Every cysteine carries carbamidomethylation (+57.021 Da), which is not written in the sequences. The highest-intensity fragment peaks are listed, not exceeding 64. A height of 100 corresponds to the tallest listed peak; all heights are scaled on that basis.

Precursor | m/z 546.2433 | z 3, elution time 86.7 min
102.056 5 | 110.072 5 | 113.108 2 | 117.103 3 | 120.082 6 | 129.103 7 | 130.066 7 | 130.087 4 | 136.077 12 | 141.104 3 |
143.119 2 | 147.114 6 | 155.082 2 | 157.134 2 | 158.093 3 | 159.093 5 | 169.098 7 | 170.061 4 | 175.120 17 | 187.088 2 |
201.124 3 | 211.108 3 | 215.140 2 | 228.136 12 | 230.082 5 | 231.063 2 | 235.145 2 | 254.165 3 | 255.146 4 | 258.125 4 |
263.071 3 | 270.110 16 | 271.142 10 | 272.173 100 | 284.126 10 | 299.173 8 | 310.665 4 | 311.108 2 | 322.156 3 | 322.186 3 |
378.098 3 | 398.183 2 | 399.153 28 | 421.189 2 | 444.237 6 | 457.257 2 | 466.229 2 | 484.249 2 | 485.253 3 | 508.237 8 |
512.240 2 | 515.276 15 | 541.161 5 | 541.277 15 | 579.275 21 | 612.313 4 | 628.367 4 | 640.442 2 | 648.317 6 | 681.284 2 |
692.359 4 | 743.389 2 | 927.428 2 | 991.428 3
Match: VQAWYM(+15.99)DDAPGDPR (prob. 99%)
Modifications: oxidation on M6
Error: +5.7 ppm
Bond coverage: 8 of 13
Protein: Acireductone dioxygenase (ADI1, Q9BV57)
Protein positions: 2-15
Neutral mass: 1635.708 Da
Residues the ladder does not order: V1-Q2, M6-D8, P10-D12
Ions assigned: 136.08 Y immonium, 141.10 AP-CO internal, 155.08 PG internal, 158.09 y1-NH3, 159.09 W immonium, 169.10 AP internal, 175.12 y1, 211.11 b2-NH3, 228.14 b2, 231.06 DD internal, 254.17 y2-H2O, 255.15 y2-NH3, 258.13 AW internal, 263.07 M(+15.99)D internal, 270.11 PGD internal, 271.14 y5(2+), 272.17 y2, 284.13 DAP internal, 299.17 b3, 311.11 YM(+15.99) internal, 378.10 M(+15.99)DD internal, 399.15 DDAP internal, 421.19 AWY internal, 457.26 a4, 485.25 b4, 541.16 YM(+15.99)DD internal, 541.28 y5, 612.31 y6, 648.32 b5

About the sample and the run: The sample comes from Homo sapiens. Sample details: method: Q Exactive, LC-MS/MS. Proteolysis: trypsin. The experiment used HCD for fragmentation.